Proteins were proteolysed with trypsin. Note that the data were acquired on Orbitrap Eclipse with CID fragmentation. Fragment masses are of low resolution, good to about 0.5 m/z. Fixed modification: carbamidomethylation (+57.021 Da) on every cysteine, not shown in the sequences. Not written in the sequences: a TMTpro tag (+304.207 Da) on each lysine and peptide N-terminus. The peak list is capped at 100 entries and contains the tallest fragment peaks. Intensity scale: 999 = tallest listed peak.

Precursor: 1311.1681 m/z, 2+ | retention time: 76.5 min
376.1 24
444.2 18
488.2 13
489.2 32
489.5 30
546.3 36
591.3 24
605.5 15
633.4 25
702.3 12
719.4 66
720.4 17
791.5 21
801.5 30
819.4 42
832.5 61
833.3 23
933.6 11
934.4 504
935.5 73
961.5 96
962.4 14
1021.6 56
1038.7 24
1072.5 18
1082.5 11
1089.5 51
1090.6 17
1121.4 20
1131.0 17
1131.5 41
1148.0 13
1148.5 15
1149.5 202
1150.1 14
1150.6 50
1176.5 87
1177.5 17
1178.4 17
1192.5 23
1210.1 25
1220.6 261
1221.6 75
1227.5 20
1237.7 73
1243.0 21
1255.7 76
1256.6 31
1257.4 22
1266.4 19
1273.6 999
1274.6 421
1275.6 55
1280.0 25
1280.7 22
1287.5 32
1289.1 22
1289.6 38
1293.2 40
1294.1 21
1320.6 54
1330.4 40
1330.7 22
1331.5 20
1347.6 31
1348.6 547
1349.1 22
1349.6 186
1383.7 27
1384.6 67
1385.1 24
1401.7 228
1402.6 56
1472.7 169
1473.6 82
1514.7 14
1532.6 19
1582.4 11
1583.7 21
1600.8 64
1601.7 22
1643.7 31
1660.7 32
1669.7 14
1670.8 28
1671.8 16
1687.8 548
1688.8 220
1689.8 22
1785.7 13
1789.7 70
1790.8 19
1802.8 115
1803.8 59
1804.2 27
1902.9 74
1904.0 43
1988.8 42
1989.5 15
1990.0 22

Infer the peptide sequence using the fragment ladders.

Precursor at m/z 1311.1681 and 2+, hence neutral mass 2620.322 Da.

In the y series, reading runs from the C-terminus and begins at water plus a proton (19.018):
y ion 444.2: +425.2 = a gap, not read here
y ion 591.3: +147.1 = F
y ion 719.4: +128.1 = Q
y ion 832.5: +113.1 = L/I
y ion 961.5: +129.0 = E
y ion 1089.5: +128.0 = Q
y ion 1176.5: +87.0 = S
y ion 1273.6: +97.1 = P
y ion 1401.7: +128.1 = Q
y ion 1472.7: +71.0 = A
y ion 1600.8: +128.1 = Q
y ion 1687.8: +87.0 = S
y ion 1802.8: +115.0 = D
y ion 1988.8: +186.0 = W
Going from the last y ion to the whole peptide (MH+): 632.5 = a gap, not read here

In the b series, reading runs from the N-terminus and begins at a proton (1.007):
b1 376.1: +375.1 = A with the terminal +304.21
b2 489.2: +113.1 = L/I
b3 546.3: +57.1 = G
b4 633.4: +87.1 = S
b5 819.4: +186.0 = W
b6 934.4: +115.0 = D
b7 1021.6: +87.2 = S
b8 1149.5: +127.9 = Q
b9 1220.6: +71.1 = A
b10 1348.6: +128.0 = Q
b ion 1660.7: +312.1 = a mass that would fit R + R
b ion 1789.7: +129.0 = E
b ion 1902.9: +113.2 = L/I

Result: ALGSWDSQAQPSQELQF[gap 425.2], incomplete where a mass is shown. Read L as L or I.

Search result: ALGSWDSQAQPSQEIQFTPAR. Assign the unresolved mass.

TPAR accounts for the 425.2 gap (calc. 425.239).
The whole peptide comes to 2620.321 Da, against 2620.322 measured.

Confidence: 99%
Ions assigned: 444.2 is y4; 591.3 is y5; 719.4 is y6; 832.5 is y7; 961.5 is y8; 1089.5 is y9; 1176.5 is y10; 1273.6 is y11; 1401.7 is y12; 1472.7 is y13; 1600.8 is y14; 1687.8 is y15; 1802.8 is y16; 1988.8 is y17; 376.1 is b1; 489.2 is b2; 546.3 is b3; 633.4 is b4; 819.4 is b5; 934.4 is b6; 1021.6 is b7; 1149.5 is b8; 1220.6 is b9; 1348.6 is b10; 1660.7 is b13; 1789.7 is b14; 1902.9 is b15; 1255.7 is y11-H2O; 1383.7 is y12-H2O; 1384.6 is y12-NH3; 1583.7 is y14-NH3; 1670.8 is y15-NH3; 801.5 is b5-H2O; 1131.5 is b8-H2O; 1330.7 is b10-H2O; 1514.7 is b12-H2O; 1643.7 is b13-NH3; 791.5 is a5; 1192.5 is a9; 720.4 is y6 M+1; 833.3 is y7 M+1; 935.5 is b6 M+1; 962.4 is y8 M+1; 1090.6 is y9 M+1; 1177.5 is y10 M+1; 1221.6 is b9 M+1; 1274.6 is y11 M+1; 1402.6 is y12 M+1; 1473.6 is y13 M+1; 1601.7 is y14 M+1; 1671.8 is y15-NH3 M+1; 1688.8 is y15 M+1; 1790.8 is b14 M+1; 1803.8 is y16 M+1; 1904.0 is b15 M+1